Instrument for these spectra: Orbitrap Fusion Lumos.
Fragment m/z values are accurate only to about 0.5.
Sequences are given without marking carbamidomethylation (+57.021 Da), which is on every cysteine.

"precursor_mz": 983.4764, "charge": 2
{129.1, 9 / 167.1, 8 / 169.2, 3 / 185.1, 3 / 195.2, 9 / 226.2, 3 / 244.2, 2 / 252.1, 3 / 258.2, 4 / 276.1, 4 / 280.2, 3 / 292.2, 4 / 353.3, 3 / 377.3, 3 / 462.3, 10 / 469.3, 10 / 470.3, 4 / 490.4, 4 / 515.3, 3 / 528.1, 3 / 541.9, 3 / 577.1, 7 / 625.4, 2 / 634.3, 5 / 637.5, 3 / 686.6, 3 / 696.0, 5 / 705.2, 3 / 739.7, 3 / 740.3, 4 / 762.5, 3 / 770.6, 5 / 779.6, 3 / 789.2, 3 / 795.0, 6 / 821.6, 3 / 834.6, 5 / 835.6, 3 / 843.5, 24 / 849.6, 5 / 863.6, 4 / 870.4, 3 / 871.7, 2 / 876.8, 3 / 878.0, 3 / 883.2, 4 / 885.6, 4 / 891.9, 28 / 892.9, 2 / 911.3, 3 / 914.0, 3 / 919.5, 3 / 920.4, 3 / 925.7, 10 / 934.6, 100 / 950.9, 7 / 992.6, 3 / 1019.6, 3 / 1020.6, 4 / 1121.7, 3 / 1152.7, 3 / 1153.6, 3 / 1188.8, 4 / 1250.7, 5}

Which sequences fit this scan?
IS(+79.97)PPIKEEETKGDSVEK
Estimated confidence: 99%
Also possible: nothing close

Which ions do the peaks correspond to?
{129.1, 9 y1-H2O / 167.1, 8 none / 169.2, 3 none / 185.1, 3 none / 195.2, 9 none / 226.2, 3 none / 244.2, 2 none / 252.1, 3 none / 258.2, 4 y2-H2O / 276.1, 4 y2 / 280.2, 3 b3-H3PO4 / 292.2, 4 none / 353.3, 3 none / 377.3, 3 b4-H3PO4 / 462.3, 10 y4 / 469.3, 10 none / 470.3, 4 none / 490.4, 4 b5-H3PO4 / 515.3, 3 none / 528.1, 3 none / 541.9, 3 none / 577.1, 7 none / 625.4, 2 none / 634.3, 5 y6 / 637.5, 3 none / 686.6, 3 none / 696.0, 5 none / 705.2, 3 none / 739.7, 3 none / 740.3, 4 none / 762.5, 3 y7 / 770.6, 5 none / 779.6, 3 none / 789.2, 3 none / 795.0, 6 y14^2 / 821.6, 3 none / 834.6, 5 none / 835.6, 3 none / 843.5, 24 y15^2 / 849.6, 5 none / 863.6, 4 y8 / 870.4, 3 none / 871.7, 2 none / 876.8, 3 none / 878.0, 3 none / 883.2, 4 none / 885.6, 4 none / 891.9, 28 none / 892.9, 2 none / 911.3, 3 none / 914.0, 3 none / 919.5, 3 none / 920.4, 3 none / 925.7, 10 none / 934.6, 100 p-H3PO4^2 / 950.9, 7 none / 992.6, 3 y9 / 1019.6, 3 none / 1020.6, 4 none / 1121.7, 3 y10 / 1152.7, 3 none / 1153.6, 3 none / 1188.8, 4 none / 1250.7, 5 y11}

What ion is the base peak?
The signal at m/z 934.6 corresponds to p-H3PO4^2, namely the whole peptide after loss of phosphoric acid.

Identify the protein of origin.
Zinc finger CCCH domain-containing protein 14 (ZC3H14, Q6PJT7), residues 408 to 424.

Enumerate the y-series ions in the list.
y2, y4, y6, y7, y8, y9, y10, y11, y14 and y15.